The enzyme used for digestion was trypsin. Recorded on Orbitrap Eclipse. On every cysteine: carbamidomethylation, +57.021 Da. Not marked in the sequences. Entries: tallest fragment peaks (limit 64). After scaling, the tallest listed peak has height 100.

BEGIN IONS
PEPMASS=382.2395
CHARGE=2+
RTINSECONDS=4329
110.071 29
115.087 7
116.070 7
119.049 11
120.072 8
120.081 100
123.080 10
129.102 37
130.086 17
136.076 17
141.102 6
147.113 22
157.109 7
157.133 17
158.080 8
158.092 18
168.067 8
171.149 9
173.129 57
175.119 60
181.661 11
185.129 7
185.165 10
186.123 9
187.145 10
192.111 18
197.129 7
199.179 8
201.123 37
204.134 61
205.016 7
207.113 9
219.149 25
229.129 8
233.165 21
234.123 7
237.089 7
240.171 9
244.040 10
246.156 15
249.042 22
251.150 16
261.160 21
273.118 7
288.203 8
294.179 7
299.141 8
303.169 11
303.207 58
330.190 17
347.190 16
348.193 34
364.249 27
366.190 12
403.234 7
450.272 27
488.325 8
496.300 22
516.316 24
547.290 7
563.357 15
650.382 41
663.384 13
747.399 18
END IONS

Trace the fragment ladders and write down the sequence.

For the precursor at m/z 382.2395 in charge state 2+, the neutral mass is 762.464 Da.

y series, C-terminal end first, starting from the mass of water plus a proton (19.018):
y1 147.113: +128.095 = K
y2 204.134: +57.021 = G
y4 450.272: +246.138 = a mass that would fit F + V
y5 563.357: +113.085 = L/I
y6 650.382: +87.025 = S
The last y ion falls 113.09 short of MH+, which corresponds to L/I

These singly charged ions give only part of the sequence: LSL(246.138 Da)GK. L is written for L/I.

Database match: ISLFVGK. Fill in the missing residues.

FV weighs 246.137, for the gap of 246.138.
Its calculated mass is 762.464 Da, and the precursor gives 762.464.

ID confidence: confident
Ion assignments: {"y1": 147.113, "y2": 204.134, "y4": 450.272, "y5": 563.357, "y6": 650.382, "b2": 201.123, "y1-H2O": 129.102, "y1-NH3": 130.086, "y2-H2O": 186.123, "a2": 173.129, "internal-SLF": 348.193, "immonium F": 120.081}